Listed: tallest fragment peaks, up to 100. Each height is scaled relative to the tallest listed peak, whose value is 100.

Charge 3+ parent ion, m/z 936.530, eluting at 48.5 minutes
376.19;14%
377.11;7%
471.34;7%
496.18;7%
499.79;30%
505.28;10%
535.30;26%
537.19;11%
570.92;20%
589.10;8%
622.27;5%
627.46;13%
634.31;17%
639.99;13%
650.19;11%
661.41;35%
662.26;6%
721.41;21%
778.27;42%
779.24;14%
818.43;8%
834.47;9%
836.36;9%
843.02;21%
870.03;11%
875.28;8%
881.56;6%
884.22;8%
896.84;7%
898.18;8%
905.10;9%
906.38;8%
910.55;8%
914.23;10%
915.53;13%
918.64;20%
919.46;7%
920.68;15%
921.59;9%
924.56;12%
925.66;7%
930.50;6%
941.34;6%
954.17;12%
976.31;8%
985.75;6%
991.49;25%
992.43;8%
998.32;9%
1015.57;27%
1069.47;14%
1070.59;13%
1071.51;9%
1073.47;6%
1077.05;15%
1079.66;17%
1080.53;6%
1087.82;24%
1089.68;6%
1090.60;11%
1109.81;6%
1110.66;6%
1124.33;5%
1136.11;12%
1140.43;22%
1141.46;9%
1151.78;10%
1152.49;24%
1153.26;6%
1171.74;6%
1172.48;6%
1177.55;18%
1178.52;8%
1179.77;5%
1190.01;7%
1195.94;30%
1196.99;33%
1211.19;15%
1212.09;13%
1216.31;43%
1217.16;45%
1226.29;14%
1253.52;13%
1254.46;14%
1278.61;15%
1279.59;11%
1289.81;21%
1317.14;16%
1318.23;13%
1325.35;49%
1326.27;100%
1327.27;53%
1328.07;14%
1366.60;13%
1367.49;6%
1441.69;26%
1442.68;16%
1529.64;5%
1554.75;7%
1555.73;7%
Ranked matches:
* (+229.16)-FC(+57.02)LQYGAALIYTSVK(+229.16)EEK(+229.16) (prob. 0.99)
Formula: C121[13C]12H210N25[15N]3O35S; Theoretical neutral mass: 2806.5548 Da; Matched intensity: 43%; Cleavages seen: 17 of 17; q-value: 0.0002; Order not shown by the fragments: none
Labelled peaks: {"y1": 376.19, "y4++": 496.18, "b6++": 499.79, "y2": 505.28, "b2": 537.19, "a3": 622.27, "b9++": 627.46, "y3": 634.31, "y7++": 639.99, "b3": 650.19, "y8++": 721.41, "b4": 778.27, "b4 M+1": 779.24, "y10++": 834.47, "y11++": 870.03, "prec-H2O+++": 930.50, "b5": 941.34, "y4": 991.49, "y4 M+1": 992.43, "b6": 998.32, "y14++": 1015.57, "b7": 1069.47, "y5-NH3": 1073.47, "y15++": 1079.66, "b15++": 1087.82, "y5": 1090.60, "y16++": 1136.11, "b8": 1140.43, "b8 M+1": 1141.46, "b16++": 1152.49, "y6": 1177.55, "y6 M+1": 1178.52, "y17++": 1216.31, "b9": 1253.52, "y7": 1278.61, "y7 M+1": 1279.59, "b10": 1366.60, "b10 M+1": 1367.49, "y8": 1441.69, "y8 M+1": 1442.68, "b11": 1529.64, "y9": 1554.75, "y9 M+1": 1555.73}

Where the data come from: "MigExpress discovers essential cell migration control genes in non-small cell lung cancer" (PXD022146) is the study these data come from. The origin of the sample is Homo sapiens. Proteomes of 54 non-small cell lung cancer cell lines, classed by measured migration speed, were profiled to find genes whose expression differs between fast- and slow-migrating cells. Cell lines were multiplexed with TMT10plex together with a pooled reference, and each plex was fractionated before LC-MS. Urea lysis, in-solution tryptic digestion, SepPAK cleanup, TMT10plex labelling, trimodal mixed-mode fractionation into 32 fractions; DDA multi-notch MS3 on Orbitrap Fusion Lumos, 1 h gradient per fraction. Digestion of the proteins employed trypsin. Fragmentation by CID; spectra measured on Orbitrap Fusion Lumos. Expect fragment mass errors of up to 0.5 m/z.